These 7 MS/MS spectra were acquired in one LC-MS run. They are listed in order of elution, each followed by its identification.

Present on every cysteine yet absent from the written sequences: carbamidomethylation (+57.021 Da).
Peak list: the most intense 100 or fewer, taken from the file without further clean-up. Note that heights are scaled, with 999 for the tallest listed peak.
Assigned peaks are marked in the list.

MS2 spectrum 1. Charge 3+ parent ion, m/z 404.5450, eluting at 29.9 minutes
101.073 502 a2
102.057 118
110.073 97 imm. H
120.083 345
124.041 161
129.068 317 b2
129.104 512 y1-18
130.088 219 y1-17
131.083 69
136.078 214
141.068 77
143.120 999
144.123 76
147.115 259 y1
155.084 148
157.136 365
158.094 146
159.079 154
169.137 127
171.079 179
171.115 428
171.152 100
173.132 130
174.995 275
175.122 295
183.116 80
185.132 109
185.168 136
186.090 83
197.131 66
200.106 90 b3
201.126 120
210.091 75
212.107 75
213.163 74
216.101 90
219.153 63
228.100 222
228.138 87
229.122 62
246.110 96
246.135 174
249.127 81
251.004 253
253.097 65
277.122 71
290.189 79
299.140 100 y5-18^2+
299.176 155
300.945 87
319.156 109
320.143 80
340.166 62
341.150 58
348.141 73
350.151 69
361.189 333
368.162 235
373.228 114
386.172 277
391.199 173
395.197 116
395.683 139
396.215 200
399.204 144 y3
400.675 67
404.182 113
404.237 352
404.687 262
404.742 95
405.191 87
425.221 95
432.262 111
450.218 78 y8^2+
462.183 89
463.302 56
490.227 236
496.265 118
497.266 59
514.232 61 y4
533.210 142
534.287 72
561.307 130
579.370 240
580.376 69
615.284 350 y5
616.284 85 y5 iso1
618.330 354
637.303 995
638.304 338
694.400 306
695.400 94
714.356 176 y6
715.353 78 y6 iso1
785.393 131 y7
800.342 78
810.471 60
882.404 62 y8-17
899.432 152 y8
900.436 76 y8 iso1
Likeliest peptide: GAALNAVTDHDK
Confidence: 99%
Monoisotopic mass: 1210.5942 Da; Precursor mass error: +15.6 ppm; Protein match: Protein-tyrosine-phosphatase (CNY62_08335, A0A291KH28); Residues the ladder does not order: G1-A2, H10-D11

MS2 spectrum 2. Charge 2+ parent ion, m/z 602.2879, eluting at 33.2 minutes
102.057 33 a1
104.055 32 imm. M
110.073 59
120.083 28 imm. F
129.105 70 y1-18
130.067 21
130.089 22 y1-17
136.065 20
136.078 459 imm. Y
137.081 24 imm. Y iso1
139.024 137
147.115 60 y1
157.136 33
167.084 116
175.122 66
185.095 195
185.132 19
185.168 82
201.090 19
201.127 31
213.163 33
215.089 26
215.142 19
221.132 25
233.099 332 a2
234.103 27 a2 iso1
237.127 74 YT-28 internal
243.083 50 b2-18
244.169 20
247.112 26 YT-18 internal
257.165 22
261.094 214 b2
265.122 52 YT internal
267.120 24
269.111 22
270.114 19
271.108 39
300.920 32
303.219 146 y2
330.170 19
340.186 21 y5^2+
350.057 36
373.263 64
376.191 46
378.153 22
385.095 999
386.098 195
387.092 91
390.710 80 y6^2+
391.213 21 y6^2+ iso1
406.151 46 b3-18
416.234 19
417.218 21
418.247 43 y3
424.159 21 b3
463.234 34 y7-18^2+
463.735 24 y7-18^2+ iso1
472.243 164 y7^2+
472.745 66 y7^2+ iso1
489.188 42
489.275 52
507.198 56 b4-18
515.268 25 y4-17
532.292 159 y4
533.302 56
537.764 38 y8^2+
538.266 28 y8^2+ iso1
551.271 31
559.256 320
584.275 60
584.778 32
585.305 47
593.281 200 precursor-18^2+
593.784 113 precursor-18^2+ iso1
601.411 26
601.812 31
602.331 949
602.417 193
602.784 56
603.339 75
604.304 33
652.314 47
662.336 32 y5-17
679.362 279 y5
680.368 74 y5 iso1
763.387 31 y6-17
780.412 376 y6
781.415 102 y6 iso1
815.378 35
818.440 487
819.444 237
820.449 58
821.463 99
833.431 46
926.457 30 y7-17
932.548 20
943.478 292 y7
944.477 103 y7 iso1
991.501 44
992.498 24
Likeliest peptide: EMYTFNDRK
Confidence: 99%
Monoisotopic mass: 1202.5390 Da; Precursor mass error: +18.5 ppm; Protein match: Histidine--tRNA ligase (hisS, A0A1D2L7L8); Residues the ladder does not order: none

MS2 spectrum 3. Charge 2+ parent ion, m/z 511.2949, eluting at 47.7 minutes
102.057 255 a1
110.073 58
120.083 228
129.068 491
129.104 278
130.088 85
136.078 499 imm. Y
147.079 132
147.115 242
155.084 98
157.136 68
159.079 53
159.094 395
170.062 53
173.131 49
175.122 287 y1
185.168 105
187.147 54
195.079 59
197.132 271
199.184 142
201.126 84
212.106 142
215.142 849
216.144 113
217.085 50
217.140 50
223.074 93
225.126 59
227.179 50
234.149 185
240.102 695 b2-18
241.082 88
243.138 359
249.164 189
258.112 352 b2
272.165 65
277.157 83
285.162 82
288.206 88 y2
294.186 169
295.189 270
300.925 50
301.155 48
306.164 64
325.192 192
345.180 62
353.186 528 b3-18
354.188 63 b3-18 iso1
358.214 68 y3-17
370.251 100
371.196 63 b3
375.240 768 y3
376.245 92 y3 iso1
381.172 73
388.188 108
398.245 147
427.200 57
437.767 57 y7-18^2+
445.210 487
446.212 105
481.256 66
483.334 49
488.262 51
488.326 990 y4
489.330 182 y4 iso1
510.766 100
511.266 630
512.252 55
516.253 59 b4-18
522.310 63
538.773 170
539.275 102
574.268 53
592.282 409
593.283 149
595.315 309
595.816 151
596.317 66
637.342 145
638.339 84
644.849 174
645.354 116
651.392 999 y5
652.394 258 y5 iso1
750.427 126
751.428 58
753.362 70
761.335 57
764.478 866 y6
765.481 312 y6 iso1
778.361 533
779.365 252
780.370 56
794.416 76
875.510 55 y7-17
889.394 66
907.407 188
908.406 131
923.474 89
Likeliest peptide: EQLYLSIR
Confidence: 99%
Monoisotopic mass: 1020.5604 Da; Precursor mass error: +14.5 ppm; Residues the ladder does not order: E1-Q2

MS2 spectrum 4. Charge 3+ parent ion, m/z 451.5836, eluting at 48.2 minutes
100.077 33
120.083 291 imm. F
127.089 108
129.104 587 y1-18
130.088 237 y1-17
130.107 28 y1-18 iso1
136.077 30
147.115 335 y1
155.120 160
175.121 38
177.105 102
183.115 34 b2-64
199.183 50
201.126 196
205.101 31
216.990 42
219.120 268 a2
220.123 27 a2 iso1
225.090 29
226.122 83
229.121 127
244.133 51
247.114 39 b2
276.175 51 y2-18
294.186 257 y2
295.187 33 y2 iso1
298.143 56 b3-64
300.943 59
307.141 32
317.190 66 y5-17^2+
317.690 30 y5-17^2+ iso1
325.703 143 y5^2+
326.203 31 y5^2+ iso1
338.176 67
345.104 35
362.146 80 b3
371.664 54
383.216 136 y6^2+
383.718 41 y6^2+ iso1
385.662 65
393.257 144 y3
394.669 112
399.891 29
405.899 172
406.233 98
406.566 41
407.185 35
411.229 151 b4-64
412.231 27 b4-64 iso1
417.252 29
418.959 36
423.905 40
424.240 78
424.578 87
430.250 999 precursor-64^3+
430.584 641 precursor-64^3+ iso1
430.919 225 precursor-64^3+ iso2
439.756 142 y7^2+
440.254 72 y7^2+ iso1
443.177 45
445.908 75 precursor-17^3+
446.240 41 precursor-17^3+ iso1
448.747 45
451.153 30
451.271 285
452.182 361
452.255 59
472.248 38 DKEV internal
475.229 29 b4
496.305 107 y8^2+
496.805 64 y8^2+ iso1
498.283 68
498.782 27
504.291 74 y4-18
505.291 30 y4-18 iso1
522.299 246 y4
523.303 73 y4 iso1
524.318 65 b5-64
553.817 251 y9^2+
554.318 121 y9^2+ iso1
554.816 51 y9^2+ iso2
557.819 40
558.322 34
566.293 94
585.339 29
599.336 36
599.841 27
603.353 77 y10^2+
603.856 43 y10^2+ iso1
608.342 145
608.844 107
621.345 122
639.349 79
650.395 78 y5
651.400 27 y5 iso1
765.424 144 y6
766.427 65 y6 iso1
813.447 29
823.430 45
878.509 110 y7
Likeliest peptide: M[Oxidation]VDLLDKEVFK
Confidence: 99%
Monoisotopic mass: 1351.7057 Da; Precursor mass error: +17.1 ppm; Protein match: Adenylosuccinate synthetase (purA, A0A1D2LGJ9); Residues the ladder does not order: none

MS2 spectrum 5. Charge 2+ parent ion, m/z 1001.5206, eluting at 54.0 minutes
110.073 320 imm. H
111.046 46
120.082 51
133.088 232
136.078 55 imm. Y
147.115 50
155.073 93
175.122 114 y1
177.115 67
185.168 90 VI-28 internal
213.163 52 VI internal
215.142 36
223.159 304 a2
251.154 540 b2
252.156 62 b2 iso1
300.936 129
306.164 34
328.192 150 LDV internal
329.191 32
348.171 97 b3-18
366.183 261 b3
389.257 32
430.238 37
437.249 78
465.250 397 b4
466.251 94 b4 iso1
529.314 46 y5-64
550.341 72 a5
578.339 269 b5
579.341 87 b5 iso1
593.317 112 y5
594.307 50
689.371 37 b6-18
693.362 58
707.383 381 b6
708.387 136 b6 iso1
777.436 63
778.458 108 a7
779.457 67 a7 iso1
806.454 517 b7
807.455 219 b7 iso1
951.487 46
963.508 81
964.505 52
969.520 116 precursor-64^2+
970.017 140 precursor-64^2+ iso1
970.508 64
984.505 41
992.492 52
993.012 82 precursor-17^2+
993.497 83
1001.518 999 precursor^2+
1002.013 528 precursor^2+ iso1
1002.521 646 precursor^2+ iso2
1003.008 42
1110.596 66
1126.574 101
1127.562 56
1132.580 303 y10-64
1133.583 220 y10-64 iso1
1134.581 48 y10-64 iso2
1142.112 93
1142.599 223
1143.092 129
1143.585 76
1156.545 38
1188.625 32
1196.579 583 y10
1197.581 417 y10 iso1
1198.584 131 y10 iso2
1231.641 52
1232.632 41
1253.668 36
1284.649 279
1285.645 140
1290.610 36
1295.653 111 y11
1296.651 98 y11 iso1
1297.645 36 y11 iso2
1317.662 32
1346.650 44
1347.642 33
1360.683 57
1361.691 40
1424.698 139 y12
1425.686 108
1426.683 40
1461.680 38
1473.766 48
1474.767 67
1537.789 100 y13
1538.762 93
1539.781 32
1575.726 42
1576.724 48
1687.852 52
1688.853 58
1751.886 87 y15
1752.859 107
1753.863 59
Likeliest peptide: HLDVIEVPYVEDATM[Oxidation]VR
Confidence: 99%
Monoisotopic mass: 2000.9877 Da; Precursor mass error: +19.4 ppm; Protein match: Histidine--tRNA ligase (hisS, A0A1D2L7L8); Residues the ladder does not order: H1-L2, P8-D12, A13-V16

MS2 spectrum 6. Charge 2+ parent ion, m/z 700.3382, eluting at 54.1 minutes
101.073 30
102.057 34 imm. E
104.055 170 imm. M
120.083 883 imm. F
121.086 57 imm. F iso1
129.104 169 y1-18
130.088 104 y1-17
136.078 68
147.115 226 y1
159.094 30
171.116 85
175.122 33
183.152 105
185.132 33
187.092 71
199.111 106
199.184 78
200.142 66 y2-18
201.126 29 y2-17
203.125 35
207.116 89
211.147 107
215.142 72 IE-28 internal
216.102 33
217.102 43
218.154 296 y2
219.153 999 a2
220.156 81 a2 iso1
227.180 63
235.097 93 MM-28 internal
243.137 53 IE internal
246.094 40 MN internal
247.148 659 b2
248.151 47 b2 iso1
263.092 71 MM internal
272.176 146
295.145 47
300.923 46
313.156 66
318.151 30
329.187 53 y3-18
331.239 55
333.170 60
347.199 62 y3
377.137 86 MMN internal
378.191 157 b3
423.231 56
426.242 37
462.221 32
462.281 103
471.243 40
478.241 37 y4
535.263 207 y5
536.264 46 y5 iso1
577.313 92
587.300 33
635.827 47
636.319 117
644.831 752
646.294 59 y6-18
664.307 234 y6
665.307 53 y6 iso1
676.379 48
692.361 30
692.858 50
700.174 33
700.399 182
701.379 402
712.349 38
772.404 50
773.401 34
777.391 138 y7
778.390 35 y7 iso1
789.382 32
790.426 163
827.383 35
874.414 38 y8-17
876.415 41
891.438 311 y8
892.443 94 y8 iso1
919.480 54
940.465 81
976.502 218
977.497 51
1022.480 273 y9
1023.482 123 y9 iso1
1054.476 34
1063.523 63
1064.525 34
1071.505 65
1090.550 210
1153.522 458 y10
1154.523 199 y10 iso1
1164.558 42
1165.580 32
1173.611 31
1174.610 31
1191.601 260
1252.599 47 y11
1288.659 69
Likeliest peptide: FVMMNIEGMEAK
Confidence: 99%
Monoisotopic mass: 1398.6346 Da; Precursor mass error: +19.5 ppm; Protein match: Valine--tRNA ligase (valS, A0A291C1F8); Residues the ladder does not order: none

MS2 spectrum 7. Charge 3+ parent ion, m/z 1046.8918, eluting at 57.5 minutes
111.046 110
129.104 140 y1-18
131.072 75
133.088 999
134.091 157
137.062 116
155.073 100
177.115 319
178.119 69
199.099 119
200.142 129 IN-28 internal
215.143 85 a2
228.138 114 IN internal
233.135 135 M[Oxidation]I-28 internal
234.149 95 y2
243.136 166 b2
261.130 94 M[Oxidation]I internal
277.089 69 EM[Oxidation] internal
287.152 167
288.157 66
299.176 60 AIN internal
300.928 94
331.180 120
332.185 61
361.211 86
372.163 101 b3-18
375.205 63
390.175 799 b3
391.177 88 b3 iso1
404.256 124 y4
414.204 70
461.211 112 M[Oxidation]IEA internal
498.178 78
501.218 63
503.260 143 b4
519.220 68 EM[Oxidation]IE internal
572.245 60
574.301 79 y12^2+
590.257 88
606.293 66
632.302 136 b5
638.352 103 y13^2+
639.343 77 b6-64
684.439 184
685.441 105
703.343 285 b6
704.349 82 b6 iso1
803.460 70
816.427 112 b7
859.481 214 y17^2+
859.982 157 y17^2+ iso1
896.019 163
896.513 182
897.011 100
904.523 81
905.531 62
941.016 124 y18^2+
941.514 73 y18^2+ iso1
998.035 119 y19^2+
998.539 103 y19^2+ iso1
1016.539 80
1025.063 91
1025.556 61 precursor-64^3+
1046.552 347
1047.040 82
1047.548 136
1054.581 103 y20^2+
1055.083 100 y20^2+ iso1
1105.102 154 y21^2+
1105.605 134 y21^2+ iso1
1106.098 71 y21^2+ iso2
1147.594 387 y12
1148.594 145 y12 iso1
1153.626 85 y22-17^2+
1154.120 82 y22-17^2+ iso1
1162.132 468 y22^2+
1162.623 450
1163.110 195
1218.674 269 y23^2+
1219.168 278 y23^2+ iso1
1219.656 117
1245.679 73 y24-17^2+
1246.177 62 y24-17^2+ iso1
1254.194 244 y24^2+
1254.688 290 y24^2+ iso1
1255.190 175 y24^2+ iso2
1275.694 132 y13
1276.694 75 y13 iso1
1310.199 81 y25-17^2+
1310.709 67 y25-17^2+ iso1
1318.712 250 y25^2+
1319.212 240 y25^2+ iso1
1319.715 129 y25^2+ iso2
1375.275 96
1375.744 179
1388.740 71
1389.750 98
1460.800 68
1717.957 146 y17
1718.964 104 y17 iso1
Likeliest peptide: LEM[Oxidation]IEAINTLNYPVFVKPANMGSSVGISK
Confidence: 99%
Monoisotopic mass: 3137.6141 Da; Precursor mass error: +12.6 ppm; Protein match: D-alanine--D-alanine ligase (ddl, A0A1D2KKK7); Residues the ladder does not order: L1-E2, P13-V16, P18-V25, G26-I27, S28-K29

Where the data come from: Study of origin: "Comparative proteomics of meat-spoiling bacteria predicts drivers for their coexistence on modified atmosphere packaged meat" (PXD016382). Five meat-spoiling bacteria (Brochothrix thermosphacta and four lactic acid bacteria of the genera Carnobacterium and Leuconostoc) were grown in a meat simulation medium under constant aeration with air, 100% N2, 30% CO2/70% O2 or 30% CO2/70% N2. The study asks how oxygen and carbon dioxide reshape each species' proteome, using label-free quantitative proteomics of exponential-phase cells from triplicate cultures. Conditions of this sample: material: bacterial cells; medium: meat simulation medium; time: exponential growth phase. The digesting enzyme was trypsin. MS/MS on Q Exactive HF-X, fragmentation by HCD.